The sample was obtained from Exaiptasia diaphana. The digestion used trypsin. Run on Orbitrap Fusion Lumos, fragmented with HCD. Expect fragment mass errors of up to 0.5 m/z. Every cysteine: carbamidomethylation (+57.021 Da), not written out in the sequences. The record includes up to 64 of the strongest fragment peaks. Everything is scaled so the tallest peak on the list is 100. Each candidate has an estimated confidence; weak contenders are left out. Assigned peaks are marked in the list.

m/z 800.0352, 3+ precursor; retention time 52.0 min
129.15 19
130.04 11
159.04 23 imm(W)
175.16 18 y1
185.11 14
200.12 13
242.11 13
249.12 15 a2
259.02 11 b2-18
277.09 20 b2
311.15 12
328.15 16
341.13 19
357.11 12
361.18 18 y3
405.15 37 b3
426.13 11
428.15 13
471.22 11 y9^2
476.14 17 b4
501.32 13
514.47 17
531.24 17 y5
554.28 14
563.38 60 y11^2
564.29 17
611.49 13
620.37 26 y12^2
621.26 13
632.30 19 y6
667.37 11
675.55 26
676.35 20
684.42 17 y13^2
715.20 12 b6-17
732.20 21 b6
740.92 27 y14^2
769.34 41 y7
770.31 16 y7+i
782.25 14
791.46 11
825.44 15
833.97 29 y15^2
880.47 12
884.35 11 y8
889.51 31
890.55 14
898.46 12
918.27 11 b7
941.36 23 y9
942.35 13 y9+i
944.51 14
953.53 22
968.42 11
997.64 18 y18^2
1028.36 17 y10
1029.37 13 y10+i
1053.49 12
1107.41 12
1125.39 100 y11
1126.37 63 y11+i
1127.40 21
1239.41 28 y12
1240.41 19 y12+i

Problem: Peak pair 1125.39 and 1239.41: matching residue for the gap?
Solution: The residue mass of asparagine (N) is 114.04, which matches the gap of 114.02.

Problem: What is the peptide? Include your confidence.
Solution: M[Oxidation]EQAQQWLQNPSGDHTGIGER, probability 99%